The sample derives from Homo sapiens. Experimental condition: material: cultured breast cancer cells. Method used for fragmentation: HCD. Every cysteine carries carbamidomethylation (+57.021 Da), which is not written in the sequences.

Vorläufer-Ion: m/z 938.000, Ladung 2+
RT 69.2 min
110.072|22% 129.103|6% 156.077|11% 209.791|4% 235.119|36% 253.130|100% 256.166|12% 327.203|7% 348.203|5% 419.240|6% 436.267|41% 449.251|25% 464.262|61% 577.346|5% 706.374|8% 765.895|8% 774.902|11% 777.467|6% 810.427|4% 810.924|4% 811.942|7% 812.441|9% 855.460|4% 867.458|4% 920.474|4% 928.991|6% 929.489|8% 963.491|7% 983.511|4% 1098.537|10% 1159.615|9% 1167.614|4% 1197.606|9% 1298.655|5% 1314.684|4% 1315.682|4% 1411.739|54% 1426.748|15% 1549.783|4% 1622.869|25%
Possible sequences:
* AALAHPFFQDVTKPVPH (99%)
Molecular formula: C89H131N23O22
Share of listed intensity explained: 92%
Bonds covered: 12 of 16
Protein's organism: Homo sapiens
Residues the ladder does not order: A1-L3, F8-Q9, P14-V15
Ion assignments: 110.07 = immonium H; 156.08 = y1; 235.12 = y2-H2O; 253.13 = y2; 256.17 = b3; 327.20 = b4; 419.24 = internal LAHP; 436.27 = a5; 449.25 = y4; 464.26 = b5; 577.35 = y5; 706.37 = y12^2; 765.90 = y13-H2O^2; 774.90 = y13^2; 777.47 = y7; 810.43 = y14^2; 810.92 = y14^2+i; 811.94 = b15^2; 812.44 = b15^2+i; 928.99 = precursor-H2O^2; 929.49 = precursor-NH3^2; 983.51 = b9; 1098.54 = b10; 1167.61 = y10; 1197.61 = b11; 1298.66 = b12; 1314.68 = y11; 1315.68 = y11+i; 1411.74 = y12; 1426.75 = b13; 1622.87 = b15